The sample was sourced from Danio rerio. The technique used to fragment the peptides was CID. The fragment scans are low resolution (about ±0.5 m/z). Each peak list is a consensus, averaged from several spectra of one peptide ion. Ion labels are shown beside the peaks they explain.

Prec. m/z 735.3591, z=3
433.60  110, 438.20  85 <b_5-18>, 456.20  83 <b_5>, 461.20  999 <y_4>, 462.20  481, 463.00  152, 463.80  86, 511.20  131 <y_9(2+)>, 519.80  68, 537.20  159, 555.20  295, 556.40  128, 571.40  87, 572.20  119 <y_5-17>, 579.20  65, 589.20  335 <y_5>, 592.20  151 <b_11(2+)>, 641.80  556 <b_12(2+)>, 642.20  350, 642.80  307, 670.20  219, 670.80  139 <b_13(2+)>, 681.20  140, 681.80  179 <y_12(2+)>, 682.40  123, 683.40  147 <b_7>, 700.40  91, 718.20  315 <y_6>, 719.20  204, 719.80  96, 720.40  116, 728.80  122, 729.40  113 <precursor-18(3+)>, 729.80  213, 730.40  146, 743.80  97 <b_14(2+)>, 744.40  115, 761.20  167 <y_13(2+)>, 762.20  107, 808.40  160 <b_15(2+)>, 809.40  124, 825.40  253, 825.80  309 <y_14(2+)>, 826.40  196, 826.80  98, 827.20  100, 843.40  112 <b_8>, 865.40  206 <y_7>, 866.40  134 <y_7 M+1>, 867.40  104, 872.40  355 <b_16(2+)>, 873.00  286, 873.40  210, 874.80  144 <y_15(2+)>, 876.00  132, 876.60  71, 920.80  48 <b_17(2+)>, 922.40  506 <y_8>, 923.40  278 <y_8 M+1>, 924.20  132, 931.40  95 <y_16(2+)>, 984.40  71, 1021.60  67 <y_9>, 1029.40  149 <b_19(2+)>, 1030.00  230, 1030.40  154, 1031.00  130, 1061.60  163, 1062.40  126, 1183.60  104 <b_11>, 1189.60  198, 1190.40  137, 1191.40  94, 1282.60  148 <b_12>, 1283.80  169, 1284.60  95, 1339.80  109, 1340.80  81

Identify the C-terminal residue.
K = lysine.

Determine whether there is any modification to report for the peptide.
Yes, it bears carbamidomethylation on C8 and carbamidomethylation on C19.

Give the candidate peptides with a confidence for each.
1) VGSVLVQC(cam)GPWVGFEQPGC(cam)K (confidence 99%)

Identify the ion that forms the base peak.
m/z 461.20 is due to y_4, that is, the last 4 residues (PGCK), charge 1+.

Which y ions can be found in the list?
y4, y5, y6, y7, y8, y9, y12, y13, y14, y15 and y16.